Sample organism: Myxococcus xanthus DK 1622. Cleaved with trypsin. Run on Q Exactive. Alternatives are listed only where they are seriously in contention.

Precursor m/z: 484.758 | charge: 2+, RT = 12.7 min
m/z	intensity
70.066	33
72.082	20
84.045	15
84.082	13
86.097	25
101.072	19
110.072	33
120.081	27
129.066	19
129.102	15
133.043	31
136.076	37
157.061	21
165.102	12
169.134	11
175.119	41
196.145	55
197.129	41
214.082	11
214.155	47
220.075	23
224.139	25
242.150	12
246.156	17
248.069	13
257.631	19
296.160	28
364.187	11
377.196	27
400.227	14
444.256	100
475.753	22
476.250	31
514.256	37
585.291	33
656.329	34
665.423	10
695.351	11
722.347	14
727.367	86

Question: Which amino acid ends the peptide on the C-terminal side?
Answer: Arginine (R)

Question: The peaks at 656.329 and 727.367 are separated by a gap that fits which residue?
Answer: It works out to 71.038, which fits alanine (A) (residue mass 71.037).

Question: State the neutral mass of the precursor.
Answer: 967.501 Da, the result of (m/z minus 1.00728) times 2.

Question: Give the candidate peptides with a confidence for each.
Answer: QLAAAHMAR
Conf.: near certain

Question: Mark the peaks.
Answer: imm Q-NH3 at 84.05, imm L/I at 86.10, a1+ at 101.07, imm H at 110.07, y1+ at 175.12, a2+ at 214.16, b2-H2O+ at 224.14, b2+ at 242.15, y2+ at 246.16, y4++ at 257.63, b3-NH3+ at 296.16, y7++ at 364.19, y3+ at 377.20, p-H2O++ at 475.75, p-NH3++ at 476.25, y4+ at 514.26, y5+ at 585.29, y6+ at 656.33, y7+ at 727.37

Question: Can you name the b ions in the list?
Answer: b2.

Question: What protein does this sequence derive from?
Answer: Tetratricopeptide repeat protein (MXAN_5319, Q1D1K3), residues 557 to 565.

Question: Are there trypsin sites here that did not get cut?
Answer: Zero missed sites.

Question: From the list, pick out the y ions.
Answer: y1, y2, y3, y4, y5, y6 and y7.